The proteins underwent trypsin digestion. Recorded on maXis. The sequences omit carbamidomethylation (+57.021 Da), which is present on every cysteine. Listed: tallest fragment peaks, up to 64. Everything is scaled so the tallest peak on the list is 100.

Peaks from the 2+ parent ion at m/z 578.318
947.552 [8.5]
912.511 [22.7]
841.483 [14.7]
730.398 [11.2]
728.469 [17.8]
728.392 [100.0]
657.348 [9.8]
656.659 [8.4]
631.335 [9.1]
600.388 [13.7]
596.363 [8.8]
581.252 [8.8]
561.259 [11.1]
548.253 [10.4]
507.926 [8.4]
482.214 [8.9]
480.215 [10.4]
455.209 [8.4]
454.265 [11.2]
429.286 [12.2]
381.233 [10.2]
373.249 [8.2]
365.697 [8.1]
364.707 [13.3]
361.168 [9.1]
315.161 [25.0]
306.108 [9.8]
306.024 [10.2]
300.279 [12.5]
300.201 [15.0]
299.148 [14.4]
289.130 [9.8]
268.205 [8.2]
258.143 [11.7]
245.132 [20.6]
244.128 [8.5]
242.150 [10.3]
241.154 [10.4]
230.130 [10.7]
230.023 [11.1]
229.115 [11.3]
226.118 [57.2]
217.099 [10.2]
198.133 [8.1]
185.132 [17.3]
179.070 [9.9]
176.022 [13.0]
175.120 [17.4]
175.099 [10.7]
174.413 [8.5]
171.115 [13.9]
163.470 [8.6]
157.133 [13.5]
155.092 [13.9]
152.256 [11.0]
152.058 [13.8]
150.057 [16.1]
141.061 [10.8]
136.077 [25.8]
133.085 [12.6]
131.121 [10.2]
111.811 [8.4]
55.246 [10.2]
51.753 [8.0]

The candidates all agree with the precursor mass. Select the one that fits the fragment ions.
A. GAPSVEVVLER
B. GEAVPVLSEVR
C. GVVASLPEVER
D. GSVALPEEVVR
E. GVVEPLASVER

Selected: D, GSVALPEEVVR. Tally of matched b and y ions: 2 for A, 1 for B, 2 for C, 9 for D and 1 for E.

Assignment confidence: secure
Peaks accounted for:
175.120  y1+
226.118  b3-H2O+
244.128  b3+
258.143  int SVA
315.161  b4+
364.707  y6++
373.249  y3+
455.209  int PEEV
631.335  y5+
728.392  y6+
841.483  y7+
912.511  y8+